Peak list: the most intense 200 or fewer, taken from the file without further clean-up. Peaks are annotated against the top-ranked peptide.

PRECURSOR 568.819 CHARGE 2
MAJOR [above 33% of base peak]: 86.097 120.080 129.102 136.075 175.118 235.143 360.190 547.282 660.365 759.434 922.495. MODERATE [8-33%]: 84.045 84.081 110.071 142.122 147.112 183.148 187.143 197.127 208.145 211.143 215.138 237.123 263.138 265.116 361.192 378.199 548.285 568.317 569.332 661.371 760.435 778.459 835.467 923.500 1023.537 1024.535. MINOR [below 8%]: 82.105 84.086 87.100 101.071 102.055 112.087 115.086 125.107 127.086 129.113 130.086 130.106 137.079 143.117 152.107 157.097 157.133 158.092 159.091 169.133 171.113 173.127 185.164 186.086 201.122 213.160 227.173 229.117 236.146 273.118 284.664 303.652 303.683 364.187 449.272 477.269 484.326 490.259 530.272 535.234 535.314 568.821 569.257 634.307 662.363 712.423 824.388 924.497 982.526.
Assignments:
y1: 175.118
y4: 490.259
y5: 547.282
y6: 660.365
y7: 759.434
y8: 922.495
y9: 1023.537
b2: 215.138
b3: 378.199
b4: 477.269
y1-NH3: 158.092
y2-NH3: 273.118
b2-H2O: 197.127
b3-H2O: 360.190
a2: 187.143
a4: 449.272
parent^2: 568.821
internal IG-CO: 143.117
internal IG: 171.113
internal SL-CO: 173.127
internal VI-CO: 185.164
internal SL: 201.122
internal VI: 213.160
internal LD: 229.117
internal YV-CO: 235.143
internal TY-CO: 237.123
internal YV: 263.138
internal TY: 265.116
internal TYV: 364.187
imm L/I: 86.097
imm R-NH3: 112.087
imm R: 129.113
imm Y: 136.075
imm L/I+i: 87.100
imm Y+i: 137.079
internal YV-CO+i: 236.146
b3-H2O+i: 361.192
y5+i: 548.285
y6+i: 661.371
y7+i: 760.435
y8+i: 923.500
y8+2i: 924.497
y9+i: 1024.535
Possible sequences:
1. LTYVIGSLDR (99%)
Calculated monoisotopic mass: 1135.6237 Da
Share of listed intensity explained: 71%
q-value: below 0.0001
Measured neutral mass: 1135.623 Da
Residues whose order the peaks leave open: S7-D9

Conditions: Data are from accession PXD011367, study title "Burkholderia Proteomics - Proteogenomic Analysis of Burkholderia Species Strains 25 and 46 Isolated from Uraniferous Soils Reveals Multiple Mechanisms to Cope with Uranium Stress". Species sampled: Burkholderia sp. H5.7(2011). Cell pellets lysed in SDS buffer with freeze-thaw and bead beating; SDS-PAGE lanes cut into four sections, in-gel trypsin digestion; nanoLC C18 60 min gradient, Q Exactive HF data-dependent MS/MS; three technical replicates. Peptides were produced with trypsin as the protease.